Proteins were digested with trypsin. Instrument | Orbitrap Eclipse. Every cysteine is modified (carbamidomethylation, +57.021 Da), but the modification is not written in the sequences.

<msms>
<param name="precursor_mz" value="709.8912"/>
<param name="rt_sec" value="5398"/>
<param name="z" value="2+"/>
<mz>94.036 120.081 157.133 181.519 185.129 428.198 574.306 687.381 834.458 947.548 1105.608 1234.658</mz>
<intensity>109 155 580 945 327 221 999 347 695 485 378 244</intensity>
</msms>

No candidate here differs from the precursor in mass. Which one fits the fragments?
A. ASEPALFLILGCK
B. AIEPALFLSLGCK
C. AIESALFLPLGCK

C, sequence AIESALFLPLGCK. Count the b and y ions that match: 0 for A, 3 for B and 7 for C.

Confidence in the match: very high, 99%
Annotation:
574.306  y5
834.458  y7
157.133  a2
947.548  y8
1105.608  y10
687.381  y6
185.129  b2
1234.658  y11
428.198  int(PLGC)
120.081  immonium F